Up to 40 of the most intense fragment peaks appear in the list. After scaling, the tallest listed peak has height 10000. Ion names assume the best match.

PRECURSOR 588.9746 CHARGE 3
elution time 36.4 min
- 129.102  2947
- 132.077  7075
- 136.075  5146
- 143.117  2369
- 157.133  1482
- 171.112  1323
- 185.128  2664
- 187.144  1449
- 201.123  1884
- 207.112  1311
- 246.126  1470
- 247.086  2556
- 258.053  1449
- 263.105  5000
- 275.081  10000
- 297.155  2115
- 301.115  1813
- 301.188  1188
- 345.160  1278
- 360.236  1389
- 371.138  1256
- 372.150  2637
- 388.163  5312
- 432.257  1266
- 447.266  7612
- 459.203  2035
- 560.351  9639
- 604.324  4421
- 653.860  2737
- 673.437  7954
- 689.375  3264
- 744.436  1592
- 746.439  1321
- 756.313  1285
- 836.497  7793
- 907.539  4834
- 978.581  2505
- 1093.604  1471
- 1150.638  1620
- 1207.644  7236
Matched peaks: [(360.24, "y3 +GRK"), (447.27, "y4 +S"), (560.35, "y5 +I"), (673.44, "y6 +L"), (836.50, "y7 +Y"), (907.54, "y8 +A"), (978.58, "y9 +A"), (1093.60, "y10 +D"), (1150.64, "y11 +G"), (1207.64, "y12 +G"), (604.32, "y12++"), (653.86, "y13++ +V"), (689.38, "y14++ +A"), (275.08, "b2 +NC(cam)"), (388.16, "b3 +L"), (459.20, "b4 +A"), (129.10, "y1-H2O"), (258.05, "b2-NH3"), (371.14, "b3-NH3"), (247.09, "a2"), (143.12, "internal-AV-CO"), (157.13, "internal-LA-CO"), (171.11, "internal-AV"), (185.13, "internal-LA"), (201.12, "internal-IS"), (301.12, "internal-GGDA"), (345.16, "internal-C(cam)LA"), (136.08, "imm(Y)")]
Candidates, best first:
* NC(cam)LAVGGDAAYLISGRK: 0.99
PTMs: carbamidomethylation on C2 | Theoretical neutral mass: 1763.8989 Da | Mass error: +1.8 ppm | Share of listed intensity explained: 79% | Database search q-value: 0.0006 | Species: Pseudoramibacter alactolyticus | Neutral mass: 1763.902 Da

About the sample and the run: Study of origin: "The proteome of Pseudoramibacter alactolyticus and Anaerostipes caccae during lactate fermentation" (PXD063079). Species listed for the study: Anaerostipes caccae and Pseudoramibacter alactolyticus. Sample conditions: material: cells; time: mid-exponential phase. Peptides were generated by digestion with trypsin. Measured on Q Exactive (HCD).